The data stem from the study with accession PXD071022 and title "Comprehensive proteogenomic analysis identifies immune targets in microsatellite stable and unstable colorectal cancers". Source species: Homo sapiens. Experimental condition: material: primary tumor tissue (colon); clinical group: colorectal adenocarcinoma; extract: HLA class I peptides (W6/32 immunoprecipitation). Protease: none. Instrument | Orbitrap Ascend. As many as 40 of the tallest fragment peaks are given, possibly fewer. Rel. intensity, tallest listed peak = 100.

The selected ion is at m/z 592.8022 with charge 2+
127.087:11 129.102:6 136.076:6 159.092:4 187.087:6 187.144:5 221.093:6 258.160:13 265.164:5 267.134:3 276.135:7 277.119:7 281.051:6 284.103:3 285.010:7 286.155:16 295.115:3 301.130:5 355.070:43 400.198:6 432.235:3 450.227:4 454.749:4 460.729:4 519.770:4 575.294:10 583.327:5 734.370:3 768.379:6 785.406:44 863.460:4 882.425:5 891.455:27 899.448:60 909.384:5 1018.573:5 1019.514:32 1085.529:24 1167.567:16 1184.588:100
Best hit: VWNPRTHQF
Posterior probability: 99%
Modifications: none; Elemental formula: C55H77N17O13; Theoretical neutral mass: 1183.5887 Da; Matched intensity: 49%; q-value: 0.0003; Protein match: Sodium/potassium-transporting ATPase subunit beta-2 (ATP1B2, P14415); Protein positions: 21-29; Protein's organism: Homo sapiens; Measured neutral mass: 1183.590 Da; Order not fixed by the main ion series: P4-H7
Ion assignments: 785.406 -> y6; 899.448 -> y7; 450.227 -> y7²⁺; 1085.529 -> y8; 286.155 -> b2; 400.198 -> b3; 891.455 -> b7; 1019.514 -> b8; 276.135 -> y2-H2O; 277.119 -> y2-NH3; 768.379 -> y6-NH3; 882.425 -> y7-NH3; 258.160 -> a2; 863.460 -> a7; 301.130 -> int(WN); 159.092 -> imm(W)